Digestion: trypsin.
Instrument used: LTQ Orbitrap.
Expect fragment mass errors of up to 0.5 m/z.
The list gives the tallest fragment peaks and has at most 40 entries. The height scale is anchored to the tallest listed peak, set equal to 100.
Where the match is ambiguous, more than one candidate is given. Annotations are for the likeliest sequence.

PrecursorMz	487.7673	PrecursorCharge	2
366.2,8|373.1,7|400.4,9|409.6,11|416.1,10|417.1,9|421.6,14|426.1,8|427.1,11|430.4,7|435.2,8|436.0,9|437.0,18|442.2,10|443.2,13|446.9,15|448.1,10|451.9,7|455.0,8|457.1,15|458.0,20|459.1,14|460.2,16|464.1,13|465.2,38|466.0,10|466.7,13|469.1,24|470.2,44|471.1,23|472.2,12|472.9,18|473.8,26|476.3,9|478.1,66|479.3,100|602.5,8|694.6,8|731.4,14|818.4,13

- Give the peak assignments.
  * 602.5 = y5
* 731.4 = y6
* 366.2 = y6(2+)
* 818.4 = y7
* 373.1 = b3

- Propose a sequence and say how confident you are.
  #1 [Carbamidomethyl]-VSEEAVKR | 85%

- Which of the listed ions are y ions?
  y5, y6 and y7.

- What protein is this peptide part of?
  Protein phosphatase 1B (Ppm1b, P36993), residues 301 to 308.

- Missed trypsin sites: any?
  1 altogether: after K7.

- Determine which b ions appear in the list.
  b3.